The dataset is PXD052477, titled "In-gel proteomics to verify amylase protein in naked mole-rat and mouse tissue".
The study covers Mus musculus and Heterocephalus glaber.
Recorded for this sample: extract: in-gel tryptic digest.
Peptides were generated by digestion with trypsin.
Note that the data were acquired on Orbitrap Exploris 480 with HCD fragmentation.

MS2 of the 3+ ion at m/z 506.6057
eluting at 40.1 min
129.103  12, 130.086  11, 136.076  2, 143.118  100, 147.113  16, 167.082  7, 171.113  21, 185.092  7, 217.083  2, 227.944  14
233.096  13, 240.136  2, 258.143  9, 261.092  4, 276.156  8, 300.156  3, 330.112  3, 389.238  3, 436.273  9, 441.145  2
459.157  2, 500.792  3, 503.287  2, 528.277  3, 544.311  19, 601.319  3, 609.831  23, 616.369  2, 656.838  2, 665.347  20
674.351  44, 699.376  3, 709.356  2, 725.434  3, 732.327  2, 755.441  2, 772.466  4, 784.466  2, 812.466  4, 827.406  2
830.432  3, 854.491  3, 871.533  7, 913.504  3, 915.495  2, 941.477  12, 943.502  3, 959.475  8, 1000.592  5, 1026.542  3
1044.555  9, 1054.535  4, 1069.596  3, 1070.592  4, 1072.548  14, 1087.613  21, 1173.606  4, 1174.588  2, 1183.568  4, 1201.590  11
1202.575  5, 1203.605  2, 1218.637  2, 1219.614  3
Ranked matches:
1. GIEMSEVRLNLEK, probability 0.99
PTMs: none; Calculated mass: 1516.7919 Da; Share of listed intensity explained: 69%; Order taken from the database: G1-I2
Annotation:
y1-H2O: 129.10
y1-NH3: 130.09
a2: 143.12
y1: 147.11
b2: 171.11
internal-SE: 217.08
internal-EM-CO: 233.10
y2-H2O: 258.14
internal-EM: 261.09
y2: 276.16
b3: 300.16
y3: 389.24
y7^2+: 436.27
y8^2+: 500.79
y4: 503.29
y9^2+: 544.31
y10-NH3^2+: 601.32
y10^2+: 609.83
y5: 616.37
y11-H2O^2+: 665.35
y11^2+: 674.35
y6-NH3: 755.44
y6: 772.47
y7: 871.53
y9-H2O: 1069.60
y9-NH3: 1070.59
y9: 1087.61